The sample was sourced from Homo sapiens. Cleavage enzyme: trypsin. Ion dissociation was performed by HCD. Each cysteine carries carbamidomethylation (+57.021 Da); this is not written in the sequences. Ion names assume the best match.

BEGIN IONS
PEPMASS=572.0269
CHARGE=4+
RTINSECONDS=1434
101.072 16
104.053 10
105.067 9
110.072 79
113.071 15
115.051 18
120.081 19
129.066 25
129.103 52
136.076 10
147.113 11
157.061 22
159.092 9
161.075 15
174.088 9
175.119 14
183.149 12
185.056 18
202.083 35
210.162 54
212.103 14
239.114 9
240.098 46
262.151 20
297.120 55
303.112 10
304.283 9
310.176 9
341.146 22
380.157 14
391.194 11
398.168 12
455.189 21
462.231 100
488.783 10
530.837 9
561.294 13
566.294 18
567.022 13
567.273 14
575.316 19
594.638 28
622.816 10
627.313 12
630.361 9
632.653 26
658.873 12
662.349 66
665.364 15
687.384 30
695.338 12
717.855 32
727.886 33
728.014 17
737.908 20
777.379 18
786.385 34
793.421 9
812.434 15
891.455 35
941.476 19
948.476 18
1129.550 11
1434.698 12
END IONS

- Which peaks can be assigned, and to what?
  147.113: y1 +K, 310.176: y2 +Y, 566.294: y4 +QQ, 665.364: y5 +V, 812.434: y6 +F, 941.476: y7 +E, 1129.550: y9 +ST, 1434.698: y12 +PAH, 717.855: y12²⁺, 786.385: y13²⁺ +H, 891.455: y15²⁺ +PI, 594.638: y15³⁺, 948.476: y16²⁺ +N, 632.653: y16³⁺, 695.338: y18³⁺ +GM, 202.083: b2 +SN, 129.103: y1-H2O, 462.231: y7-H2O²⁺, 777.379: y13-H2O²⁺, 185.056: b2-NH3, 174.088: a2, 212.103: internal NP, 303.112: internal NGM, 455.189: internal HSTE, 101.072: Imm-Q, 104.053: Imm-M, 110.072: Imm-H, 120.081: Imm-F, 136.076: Imm-Y

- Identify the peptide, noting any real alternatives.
  SNGMNPIHPAHSTEFVQQYK (prob. 99%)

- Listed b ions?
  b2.

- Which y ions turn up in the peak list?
  y1, y2, y4, y5, y6, y7, y9, y12, y13, y15, y16 and y18.